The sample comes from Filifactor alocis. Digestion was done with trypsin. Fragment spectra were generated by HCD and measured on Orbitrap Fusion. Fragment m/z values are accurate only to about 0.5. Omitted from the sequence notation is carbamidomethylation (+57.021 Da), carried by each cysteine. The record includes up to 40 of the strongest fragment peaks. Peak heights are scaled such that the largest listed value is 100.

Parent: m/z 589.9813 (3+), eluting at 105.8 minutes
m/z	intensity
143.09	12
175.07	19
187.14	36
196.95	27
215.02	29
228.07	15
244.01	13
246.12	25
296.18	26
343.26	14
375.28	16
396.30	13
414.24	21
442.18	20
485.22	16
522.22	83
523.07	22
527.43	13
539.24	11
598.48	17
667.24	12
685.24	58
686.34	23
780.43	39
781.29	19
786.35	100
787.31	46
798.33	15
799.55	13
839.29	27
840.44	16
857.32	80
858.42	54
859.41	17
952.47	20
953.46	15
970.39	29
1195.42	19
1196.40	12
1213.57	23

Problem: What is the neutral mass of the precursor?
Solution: 1766.922 Da, which is the difference m/z − 1.00728 multiplied by 3.

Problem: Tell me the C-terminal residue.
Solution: The residue is arginine (R).

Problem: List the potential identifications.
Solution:
* LTVAGIGDALATYFEAR | 99%

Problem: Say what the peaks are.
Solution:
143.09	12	none
175.07	19	y1
187.14	36	a2
196.95	27	none
215.02	29	b2
228.07	15	y2-H2O
244.01	13	none
246.12	25	y2
296.18	26	b3-H2O
343.26	14	y5 2+
375.28	16	y3
396.30	13	none
414.24	21	a5
442.18	20	b5
485.22	16	none
522.22	83	y4
523.07	22	y4 M+1
527.43	13	none
539.24	11	none
598.48	17	y11-H2O 2+
667.24	12	y5-H2O
685.24	58	y5
686.34	23	y5 M+1
780.43	39	none
781.29	19	none
786.35	100	y6
787.31	46	y6 M+1
798.33	15	b9
799.55	13	none
839.29	27	y7-H2O
840.44	16	y7-H2O M+1
857.32	80	y7
858.42	54	y7 M+1
859.41	17	none
952.47	20	y8-H2O
953.46	15	y8-H2O M+1
970.39	29	y8
1195.42	19	none
1196.40	12	none
1213.57	23	y11

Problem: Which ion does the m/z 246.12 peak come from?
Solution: The peak at m/z 246.12 is y2: the last 2 residues (AR), charge 1+.

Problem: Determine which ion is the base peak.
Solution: It is y6 at m/z 786.35: the last 6 residues (TYFEAR), charge 1+.